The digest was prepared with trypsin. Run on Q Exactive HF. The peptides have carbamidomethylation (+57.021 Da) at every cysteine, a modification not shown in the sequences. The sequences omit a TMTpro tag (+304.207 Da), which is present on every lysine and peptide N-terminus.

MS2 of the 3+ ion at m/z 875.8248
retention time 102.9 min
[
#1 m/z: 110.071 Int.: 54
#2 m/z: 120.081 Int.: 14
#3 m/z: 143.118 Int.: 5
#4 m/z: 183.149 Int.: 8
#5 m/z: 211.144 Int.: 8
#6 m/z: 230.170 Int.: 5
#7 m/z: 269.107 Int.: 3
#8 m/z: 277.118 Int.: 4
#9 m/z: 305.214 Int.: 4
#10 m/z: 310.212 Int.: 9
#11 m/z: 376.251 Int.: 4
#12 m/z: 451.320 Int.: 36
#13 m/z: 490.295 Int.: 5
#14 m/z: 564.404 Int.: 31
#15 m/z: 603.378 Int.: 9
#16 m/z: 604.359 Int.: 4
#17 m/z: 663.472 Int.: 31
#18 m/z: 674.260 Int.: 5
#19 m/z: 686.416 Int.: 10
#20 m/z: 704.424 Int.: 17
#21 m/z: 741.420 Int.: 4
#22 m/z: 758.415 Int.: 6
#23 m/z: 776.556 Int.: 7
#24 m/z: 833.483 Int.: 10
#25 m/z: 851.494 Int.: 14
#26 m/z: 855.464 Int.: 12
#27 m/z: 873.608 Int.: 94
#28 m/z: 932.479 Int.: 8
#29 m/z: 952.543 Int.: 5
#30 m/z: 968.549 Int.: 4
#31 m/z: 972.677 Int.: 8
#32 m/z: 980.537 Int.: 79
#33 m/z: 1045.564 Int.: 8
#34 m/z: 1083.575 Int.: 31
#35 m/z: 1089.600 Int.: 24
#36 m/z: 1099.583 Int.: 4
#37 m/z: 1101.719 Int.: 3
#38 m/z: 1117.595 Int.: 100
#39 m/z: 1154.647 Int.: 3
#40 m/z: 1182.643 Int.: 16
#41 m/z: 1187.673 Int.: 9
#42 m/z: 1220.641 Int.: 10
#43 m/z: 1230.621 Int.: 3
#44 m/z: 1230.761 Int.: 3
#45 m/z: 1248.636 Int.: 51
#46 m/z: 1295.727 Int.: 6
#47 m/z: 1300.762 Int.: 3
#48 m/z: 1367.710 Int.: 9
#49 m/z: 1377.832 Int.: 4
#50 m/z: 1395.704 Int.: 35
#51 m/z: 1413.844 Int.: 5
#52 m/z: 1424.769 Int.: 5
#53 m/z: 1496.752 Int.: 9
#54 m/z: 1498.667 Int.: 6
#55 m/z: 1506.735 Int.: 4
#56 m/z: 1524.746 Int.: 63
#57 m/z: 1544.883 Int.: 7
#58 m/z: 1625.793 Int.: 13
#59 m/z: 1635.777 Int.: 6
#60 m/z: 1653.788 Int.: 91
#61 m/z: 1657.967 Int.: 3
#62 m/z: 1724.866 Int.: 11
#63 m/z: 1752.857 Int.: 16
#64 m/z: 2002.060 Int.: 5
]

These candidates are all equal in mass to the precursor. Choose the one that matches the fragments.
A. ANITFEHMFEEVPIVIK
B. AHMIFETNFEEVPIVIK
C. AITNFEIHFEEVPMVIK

Answer: A, ANITFEHMFEEVPIVIK.

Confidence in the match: high, 99%
What each peak is: 451.32 y1 +K; 564.40 y2 +I; 663.47 y3 +V; 776.56 y4 +I; 873.61 y5 +P; 972.68 y6 +V; 1101.72 y7 +E; 1230.76 y8 +E; 1377.83 y9 +F; 376.25 b1 +A; 490.30 b2 +N; 603.38 b3 +I; 704.42 b4 +T; 851.49 b5 +F; 980.54 b6 +E; 1117.60 b7 +H; 1248.64 b8 +M; 1395.70 b9 +F; 1524.75 b10 +E; 1653.79 b11 +E; 1752.86 b12 +V; 686.42 b4-18; 833.48 b5-18; 1099.58 b7-18; 1230.62 b8-18; 1506.74 b10-18; 1635.78 b11-18; 952.54 a6; 1089.60 a7; 1220.64 a8; 1367.71 a9; 1496.75 a10; 1625.79 a11; 1724.87 a12; 183.15 int(PI-28); 211.14 int(PI); 269.11 int(HM); 277.12 int(FE); 310.21 int(VPI); 110.07 immonium H; 120.08 immonium F; 305.21 cleaved tag